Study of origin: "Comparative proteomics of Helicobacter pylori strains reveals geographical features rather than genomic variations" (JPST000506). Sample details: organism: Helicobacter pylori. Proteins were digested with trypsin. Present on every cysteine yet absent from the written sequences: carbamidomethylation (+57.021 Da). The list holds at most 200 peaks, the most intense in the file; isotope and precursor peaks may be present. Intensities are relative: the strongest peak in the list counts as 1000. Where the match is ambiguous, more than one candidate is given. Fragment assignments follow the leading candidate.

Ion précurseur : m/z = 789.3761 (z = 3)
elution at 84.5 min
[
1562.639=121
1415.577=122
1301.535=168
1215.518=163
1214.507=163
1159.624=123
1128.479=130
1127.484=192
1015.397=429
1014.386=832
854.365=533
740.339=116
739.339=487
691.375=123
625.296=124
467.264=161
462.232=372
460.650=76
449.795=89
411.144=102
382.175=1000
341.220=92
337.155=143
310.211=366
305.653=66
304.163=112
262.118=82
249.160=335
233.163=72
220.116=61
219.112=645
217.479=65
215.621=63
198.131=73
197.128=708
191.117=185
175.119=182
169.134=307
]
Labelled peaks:
175.119  y1
304.163  y2
462.232  y4
625.296  y5
739.339  y6
854.365  y7
1014.386  y8
1127.484  y9
1214.507  y10
1301.535  y11
1415.577  y12
1562.639  y13
219.112  b2
382.175  b3
691.375  b6
191.117  a2
169.134  int PV-CO
197.128  int PV
262.118  int FN
310.211  int IPV
198.131  int PV isotope
220.116  b2 isotope
740.339  y6 isotope
1015.397  y8 isotope
1128.479  y9 isotope
1215.518  y10 isotope
Top hit: FAYIPVIFNSSICDNYSAER
Confidence: 99%
Chemical formula: C107H156N26O33S
Error: +0.7 ppm
Share of listed intensity explained: 85%
Cleavages seen: 15 of 19
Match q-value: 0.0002
Order not fixed by the main ion series: F1-A2, I4-V6, S17-A18